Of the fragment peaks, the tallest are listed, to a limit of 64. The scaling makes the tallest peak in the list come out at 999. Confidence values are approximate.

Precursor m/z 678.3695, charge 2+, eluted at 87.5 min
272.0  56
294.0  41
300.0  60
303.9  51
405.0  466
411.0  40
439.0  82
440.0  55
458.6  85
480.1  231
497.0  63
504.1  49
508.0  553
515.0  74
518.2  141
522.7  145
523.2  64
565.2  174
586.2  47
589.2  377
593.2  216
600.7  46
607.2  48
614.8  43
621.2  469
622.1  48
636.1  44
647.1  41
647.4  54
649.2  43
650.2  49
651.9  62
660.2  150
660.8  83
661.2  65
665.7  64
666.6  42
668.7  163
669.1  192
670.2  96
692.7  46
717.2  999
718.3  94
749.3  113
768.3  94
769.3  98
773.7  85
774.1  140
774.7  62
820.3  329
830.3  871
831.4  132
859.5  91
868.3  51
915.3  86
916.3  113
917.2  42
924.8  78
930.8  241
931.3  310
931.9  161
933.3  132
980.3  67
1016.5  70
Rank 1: EPLWIQAITER
Probability: 99%
Chemical formula: C62H98N16O18
Theoretical neutral mass: 1354.7245 Da
Intensity explained: 56%
Precursor neutral mass: 1354.724 Da
Stretches of unproven order: E1-P2, E10-R11
Peak annotations: y6 = 717.2; y7 = 830.3; b4-18 = 508.0; b5-18 = 621.2; y3 = 405.0; y5 = 589.2; b7-18 = 820.3; precursor-18^2 = 669.1; y9^2 = 565.2; y4 = 518.2; y7 13C = 831.4; b8-18 = 933.3; b6-18 = 749.3; y6 13C = 718.3; y8 = 1016.5; y2 = 303.9; b5-18 13C = 622.1

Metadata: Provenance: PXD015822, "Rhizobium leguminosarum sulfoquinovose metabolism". Material from Rhizobium cf. leguminosarum was analysed. Sample details: material: whole cell lysate; treatment: sulfoquinovose. Proteins were proteolysed with trypsin. Mass spectrometer: LTQ Orbitrap Elite. Fragmentation method: CID. Expect fragment mass errors of up to 0.5 m/z.